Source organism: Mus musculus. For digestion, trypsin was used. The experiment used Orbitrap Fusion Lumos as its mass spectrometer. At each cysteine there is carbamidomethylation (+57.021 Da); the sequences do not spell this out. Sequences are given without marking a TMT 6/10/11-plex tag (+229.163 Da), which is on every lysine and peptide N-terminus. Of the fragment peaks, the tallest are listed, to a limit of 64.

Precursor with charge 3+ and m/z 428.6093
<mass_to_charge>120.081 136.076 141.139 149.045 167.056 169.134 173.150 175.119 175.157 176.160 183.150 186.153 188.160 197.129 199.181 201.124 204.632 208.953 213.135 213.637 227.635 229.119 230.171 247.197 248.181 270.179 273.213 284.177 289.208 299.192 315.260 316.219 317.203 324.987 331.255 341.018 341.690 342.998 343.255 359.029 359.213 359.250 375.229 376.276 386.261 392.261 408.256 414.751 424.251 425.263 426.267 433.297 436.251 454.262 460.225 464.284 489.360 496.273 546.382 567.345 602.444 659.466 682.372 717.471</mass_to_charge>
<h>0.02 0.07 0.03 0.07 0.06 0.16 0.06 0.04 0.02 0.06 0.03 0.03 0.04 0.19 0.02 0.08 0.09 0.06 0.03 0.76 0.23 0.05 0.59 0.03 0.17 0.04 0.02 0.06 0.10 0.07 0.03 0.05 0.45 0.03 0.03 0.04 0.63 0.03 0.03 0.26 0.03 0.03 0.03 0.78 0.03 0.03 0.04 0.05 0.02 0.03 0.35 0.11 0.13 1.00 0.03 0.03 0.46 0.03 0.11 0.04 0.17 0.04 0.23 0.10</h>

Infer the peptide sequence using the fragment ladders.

At charge 3+, a precursor m/z of 428.6093 gives a neutral mass of 1282.806 Da.

y ions in order from the C-terminus, measured from water plus a proton (19.018):
y1 376.276: +357.258 = K(+229.16)
y2 489.360: +113.084 = L/I
y3 602.444: +113.084 = L/I
y4 717.471: +115.027 = D
Intact peptide (MH+) less the final y ion: 566.34 = a gap, not read here

The b series goes from the N-terminus, and its starting value is a proton (1.007):
b1 317.203: +316.196 = S with the terminal +229.16
b2 454.262: +137.059 = H
b3 567.345: +113.083 = L/I
b4 682.372: +115.027 = D
MH+ - H2O - last b ion: 583.43 = a gap, not read here

The sequence assigned to this spectrum is SHLDLLK, and its computed mass is 1282.801 Da. Telling L from I takes more than these masses.

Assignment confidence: 0.98
Fragment matches:
ion	m/z
internal LD-CO	201.124
b(2)²⁺	227.635
internal LD	229.119
cleaved tag	230.171
b(3)²⁺	284.177
a(1)	289.208
b(1)	317.203
b(4)²⁺	341.690
y(1)-NH3	359.250
y(1)	376.276
a(2)	426.267
b(2)-H2O	436.251
b(2)	454.262
y(2)	489.360
b(3)	567.345
y(3)	602.444
b(4)	682.372
y(4)	717.471